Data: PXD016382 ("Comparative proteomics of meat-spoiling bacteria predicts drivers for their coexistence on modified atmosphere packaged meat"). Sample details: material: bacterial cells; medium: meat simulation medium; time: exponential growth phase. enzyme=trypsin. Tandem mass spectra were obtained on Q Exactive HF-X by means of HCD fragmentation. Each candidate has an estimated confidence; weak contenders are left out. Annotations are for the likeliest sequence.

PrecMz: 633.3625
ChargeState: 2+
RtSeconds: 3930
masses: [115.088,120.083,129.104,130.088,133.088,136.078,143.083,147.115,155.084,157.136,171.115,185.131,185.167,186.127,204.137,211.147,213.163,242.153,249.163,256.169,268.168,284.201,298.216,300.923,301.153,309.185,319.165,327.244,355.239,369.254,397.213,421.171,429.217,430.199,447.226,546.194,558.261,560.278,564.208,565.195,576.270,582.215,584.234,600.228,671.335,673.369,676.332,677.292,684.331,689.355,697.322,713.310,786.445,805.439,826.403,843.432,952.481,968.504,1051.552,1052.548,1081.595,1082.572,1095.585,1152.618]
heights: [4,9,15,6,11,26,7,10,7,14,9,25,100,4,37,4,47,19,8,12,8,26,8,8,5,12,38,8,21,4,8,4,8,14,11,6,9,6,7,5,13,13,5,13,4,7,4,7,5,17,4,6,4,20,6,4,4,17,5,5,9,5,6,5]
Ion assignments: y1 +K 147.12, y7 805.44, y8 +Y 968.50, y9 +L 1081.60, y10 +A 1152.62, b2 +IA 185.13, b3 +L 298.22, y1-H2O 129.10, y1-NH3 130.09, a2 157.14, imm F 120.08, imm Y 136.08
Likeliest peptide: IALYGID[-18.0106]FLMK (favoured)
Precursor neutral mass: 1264.710 Da